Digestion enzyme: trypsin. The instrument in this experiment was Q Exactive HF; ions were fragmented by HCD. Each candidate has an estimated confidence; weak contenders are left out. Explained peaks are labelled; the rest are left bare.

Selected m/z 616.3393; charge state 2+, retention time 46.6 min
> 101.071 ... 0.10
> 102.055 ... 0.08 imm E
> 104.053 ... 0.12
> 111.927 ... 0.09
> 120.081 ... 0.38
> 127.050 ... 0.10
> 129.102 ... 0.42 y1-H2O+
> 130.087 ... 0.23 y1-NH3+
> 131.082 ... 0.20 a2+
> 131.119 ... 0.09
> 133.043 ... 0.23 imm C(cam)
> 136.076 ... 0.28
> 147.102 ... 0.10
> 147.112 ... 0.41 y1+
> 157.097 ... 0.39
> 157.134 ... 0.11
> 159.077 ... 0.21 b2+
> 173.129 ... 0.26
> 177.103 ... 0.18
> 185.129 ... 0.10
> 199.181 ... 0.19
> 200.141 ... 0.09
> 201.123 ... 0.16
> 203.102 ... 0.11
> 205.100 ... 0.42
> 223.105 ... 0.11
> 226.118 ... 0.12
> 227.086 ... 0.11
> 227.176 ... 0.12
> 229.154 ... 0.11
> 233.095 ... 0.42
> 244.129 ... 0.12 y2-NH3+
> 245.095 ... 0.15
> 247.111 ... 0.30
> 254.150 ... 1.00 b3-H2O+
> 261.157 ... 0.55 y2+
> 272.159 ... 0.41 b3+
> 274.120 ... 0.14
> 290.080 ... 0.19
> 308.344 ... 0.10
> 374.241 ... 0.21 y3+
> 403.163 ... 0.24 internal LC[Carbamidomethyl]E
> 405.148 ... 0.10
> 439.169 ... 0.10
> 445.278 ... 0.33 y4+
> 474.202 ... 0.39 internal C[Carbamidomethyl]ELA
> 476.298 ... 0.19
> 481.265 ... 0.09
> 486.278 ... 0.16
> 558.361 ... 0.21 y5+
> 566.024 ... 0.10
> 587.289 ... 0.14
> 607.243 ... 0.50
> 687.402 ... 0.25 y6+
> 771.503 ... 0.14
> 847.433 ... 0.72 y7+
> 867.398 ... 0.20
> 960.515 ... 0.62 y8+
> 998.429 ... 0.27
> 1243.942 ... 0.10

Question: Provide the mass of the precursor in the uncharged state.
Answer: Evaluating 2 × (m/z − 1.00728) gives 1230.664 Da.

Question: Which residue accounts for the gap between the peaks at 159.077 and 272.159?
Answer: For a gap of 113.082, the match is leucine or isoleucine (L/I), with residue mass 113.084.

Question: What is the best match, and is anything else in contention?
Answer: {"ASILC[Carbamidomethyl]ELALNK": 0.99}

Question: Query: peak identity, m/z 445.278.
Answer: The ion y4+ gives the peak at m/z 445.278; it corresponds to the last 4 residues (ALNK), charge 1+.

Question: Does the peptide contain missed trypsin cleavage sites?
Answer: Zero missed sites.

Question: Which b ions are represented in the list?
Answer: b2 and b3.

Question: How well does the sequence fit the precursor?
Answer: The error is -0.1 ppm, given a calculated m/z of 616.3394.